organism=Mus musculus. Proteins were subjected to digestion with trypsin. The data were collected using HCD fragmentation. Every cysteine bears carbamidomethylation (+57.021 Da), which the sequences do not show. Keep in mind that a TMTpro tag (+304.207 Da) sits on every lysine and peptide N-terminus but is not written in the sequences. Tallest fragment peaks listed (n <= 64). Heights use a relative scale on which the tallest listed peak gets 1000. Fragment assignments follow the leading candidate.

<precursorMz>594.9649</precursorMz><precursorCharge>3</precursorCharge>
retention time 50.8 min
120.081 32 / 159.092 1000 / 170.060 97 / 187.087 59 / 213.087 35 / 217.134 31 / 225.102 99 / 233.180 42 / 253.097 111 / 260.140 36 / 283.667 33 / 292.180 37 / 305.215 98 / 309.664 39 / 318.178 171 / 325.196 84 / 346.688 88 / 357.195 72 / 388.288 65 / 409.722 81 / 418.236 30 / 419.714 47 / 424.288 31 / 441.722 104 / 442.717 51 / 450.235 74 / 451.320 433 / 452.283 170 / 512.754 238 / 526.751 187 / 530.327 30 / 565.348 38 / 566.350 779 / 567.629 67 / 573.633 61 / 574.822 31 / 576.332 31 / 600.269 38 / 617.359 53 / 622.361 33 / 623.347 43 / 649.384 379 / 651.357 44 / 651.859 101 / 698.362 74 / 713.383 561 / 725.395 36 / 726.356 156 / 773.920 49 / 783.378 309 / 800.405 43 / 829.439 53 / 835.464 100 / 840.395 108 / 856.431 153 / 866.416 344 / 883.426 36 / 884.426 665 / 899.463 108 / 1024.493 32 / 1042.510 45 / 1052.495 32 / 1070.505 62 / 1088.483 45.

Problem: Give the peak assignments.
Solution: 120.081: immonium F, 159.092: immonium W, 305.215: whole tag, 325.196: y3-CH4SO²⁺, 357.195: y3²⁺, 418.236: y4-CH4SO²⁺, 424.288: a1, 441.722: y4-NH3²⁺, 450.235: y4²⁺, 451.320: y1, 452.283: b1, 566.350: y2, 573.633: parent-CH4SO³⁺, 649.384: y3-CH4SO, 698.362: a3, 713.383: y3, 726.356: b3, 783.378: b4, 835.464: y4-CH4SO, 856.431: a5, 866.416: b5-H2O, 884.426: b5, 899.463: y4, 1042.510: a6, 1052.495: b6-H2O, 1070.505: b6

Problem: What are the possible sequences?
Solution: FNCGTWM[+15.9949]DK
Probability correct: 99%

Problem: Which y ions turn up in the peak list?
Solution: y1, y2, y3 and y4.

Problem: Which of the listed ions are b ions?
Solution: b1, b3, b4, b5 and b6.

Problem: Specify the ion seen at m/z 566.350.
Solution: The ion y2 accounts for m/z 566.350: the last 2 residues (DK), charge 1+.